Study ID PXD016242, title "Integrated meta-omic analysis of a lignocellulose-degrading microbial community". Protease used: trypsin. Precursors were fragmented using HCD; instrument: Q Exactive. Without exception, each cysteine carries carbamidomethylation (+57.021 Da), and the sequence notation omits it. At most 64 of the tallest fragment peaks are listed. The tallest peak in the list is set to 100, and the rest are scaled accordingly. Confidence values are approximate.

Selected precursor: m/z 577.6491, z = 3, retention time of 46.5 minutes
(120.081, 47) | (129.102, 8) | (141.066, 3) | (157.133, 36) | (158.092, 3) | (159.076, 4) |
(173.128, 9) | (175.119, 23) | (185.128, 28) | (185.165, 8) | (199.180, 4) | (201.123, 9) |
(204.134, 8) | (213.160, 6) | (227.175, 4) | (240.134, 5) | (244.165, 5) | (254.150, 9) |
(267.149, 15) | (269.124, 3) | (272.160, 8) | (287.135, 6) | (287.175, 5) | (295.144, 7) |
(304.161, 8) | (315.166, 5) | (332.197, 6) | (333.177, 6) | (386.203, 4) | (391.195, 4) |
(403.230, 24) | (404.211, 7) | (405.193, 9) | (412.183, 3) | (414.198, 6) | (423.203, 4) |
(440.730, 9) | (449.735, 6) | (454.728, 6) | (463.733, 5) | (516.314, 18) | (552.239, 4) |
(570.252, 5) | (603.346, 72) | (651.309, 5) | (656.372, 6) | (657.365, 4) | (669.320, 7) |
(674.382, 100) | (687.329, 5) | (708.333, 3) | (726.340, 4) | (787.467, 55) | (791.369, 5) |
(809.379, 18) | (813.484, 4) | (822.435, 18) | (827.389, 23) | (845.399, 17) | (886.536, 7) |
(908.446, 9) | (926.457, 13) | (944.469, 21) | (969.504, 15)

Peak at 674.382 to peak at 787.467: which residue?
Observed difference: 113.085. Matching residue: leucine or isoleucine (L/I). Residue mass: 113.084.

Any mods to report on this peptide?
Yes, this peptide carries deamidation on N2.

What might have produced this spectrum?
EN(deam)GKGTVGTVIASLVER, 0.95

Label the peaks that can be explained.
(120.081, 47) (?) | (129.102, 8) (?) | (141.066, 3) (internal GT-H2O) | (157.133, 36) (internal IA-CO) | (158.092, 3) (y1-NH3) | (159.076, 4) (internal GT) |
(173.128, 9) (internal TV-CO) | (175.119, 23) (y1) | (185.128, 28) (internal IA) | (185.165, 8) (internal VI-CO) | (199.180, 4) (?) | (201.123, 9) (internal TV) |
(204.134, 8) (?) | (213.160, 6) (internal VI) | (227.175, 4) (?) | (240.134, 5) (?) | (244.165, 5) (?) | (254.150, 9) (internal IAS-H2O) |
(267.149, 15) (?) | (269.124, 3) (?) | (272.160, 8) (internal IAS) | (287.135, 6) (y2-NH3) | (287.175, 5) (?) | (295.144, 7) (?) |
(304.161, 8) (y2) | (315.166, 5) (internal GTVG) | (332.197, 6) (?) | (333.177, 6) (?) | (386.203, 4) (y3-NH3) | (391.195, 4) (?) |
(403.230, 24) (y3) | (404.211, 7) (?) | (405.193, 9) (?) | (412.183, 3) (b4-H2O) | (414.198, 6) (b9-H2O 2+) | (423.203, 4) (b9 2+) |
(440.730, 9) (?) | (449.735, 6) (?) | (454.728, 6) (?) | (463.733, 5) (b10-H2O 2+) | (516.314, 18) (y4) | (552.239, 4) (?) |
(570.252, 5) (b6-H2O) | (603.346, 72) (y5) | (651.309, 5) (?) | (656.372, 6) (y6-H2O) | (657.365, 4) (?) | (669.320, 7) (b7-H2O) |
(674.382, 100) (y6) | (687.329, 5) (b7) | (708.333, 3) (?) | (726.340, 4) (b8-H2O) | (787.467, 55) (y7) | (791.369, 5) (?) |
(809.379, 18) (?) | (813.484, 4) (?) | (822.435, 18) (?) | (827.389, 23) (b9-H2O) | (845.399, 17) (b9) | (886.536, 7) (y8) |
(908.446, 9) (?) | (926.457, 13) (b10-H2O) | (944.469, 21) (b10) | (969.504, 15) (?)

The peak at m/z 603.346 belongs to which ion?
m/z 603.346 corresponds to y5, i.e. the last 5 residues (SLVER), charge 1+.

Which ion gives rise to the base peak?
The identity of the m/z 674.382 peak is y6: the last 6 residues (ASLVER), charge 1+.

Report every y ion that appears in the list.
y1, y2, y3, y4, y5, y6, y7 and y8.